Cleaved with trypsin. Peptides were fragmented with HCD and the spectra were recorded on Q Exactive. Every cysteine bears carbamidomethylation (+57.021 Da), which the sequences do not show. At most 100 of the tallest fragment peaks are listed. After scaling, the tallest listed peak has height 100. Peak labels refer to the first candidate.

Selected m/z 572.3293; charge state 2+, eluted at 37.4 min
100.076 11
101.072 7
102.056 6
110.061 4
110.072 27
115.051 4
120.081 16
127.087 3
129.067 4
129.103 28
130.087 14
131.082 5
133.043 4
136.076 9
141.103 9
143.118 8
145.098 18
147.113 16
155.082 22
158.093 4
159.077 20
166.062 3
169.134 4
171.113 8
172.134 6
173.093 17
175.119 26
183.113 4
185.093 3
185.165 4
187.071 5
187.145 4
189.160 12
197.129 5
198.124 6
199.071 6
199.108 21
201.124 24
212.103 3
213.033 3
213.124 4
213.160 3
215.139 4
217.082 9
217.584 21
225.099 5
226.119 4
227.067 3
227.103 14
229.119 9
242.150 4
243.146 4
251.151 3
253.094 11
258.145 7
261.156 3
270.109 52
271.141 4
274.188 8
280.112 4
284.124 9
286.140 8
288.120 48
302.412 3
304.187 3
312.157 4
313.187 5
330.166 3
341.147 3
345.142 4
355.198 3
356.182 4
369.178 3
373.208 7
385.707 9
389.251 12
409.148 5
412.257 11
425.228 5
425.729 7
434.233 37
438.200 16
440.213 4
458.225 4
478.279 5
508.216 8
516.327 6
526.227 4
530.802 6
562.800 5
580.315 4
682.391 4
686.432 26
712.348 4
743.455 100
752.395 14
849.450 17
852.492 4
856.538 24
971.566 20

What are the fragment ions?
* 145.098 = a2
* 155.082 = b2-H2O
* 158.093 = y1-NH3
* 173.093 = b2
* 175.119 = y1
* 270.109 = b3-H2O
* 274.188 = y2
* 286.140 = internal DLG
* 288.120 = b3
* 312.157 = internal TDL-H2O
* 330.166 = internal TDL
* 440.213 = b5-H2O
* 458.225 = b5
* 516.327 = y3
* 686.432 = y5
* 743.455 = y6
* 856.538 = y7
* 971.566 = y8

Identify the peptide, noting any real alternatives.
ATDLGLGK[+114.0429]VR (confidence 99%)

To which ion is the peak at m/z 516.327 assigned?
The peak at m/z 516.327 is y3: the last 3 residues (KVR), charge 1+.

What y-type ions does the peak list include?
y1, y2, y3, y5, y6, y7 and y8.

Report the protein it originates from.
Proton-coupled zinc antiporter SLC30A9, mitochondrial (SLC30A9, Q6PML9), residues 480 to 489.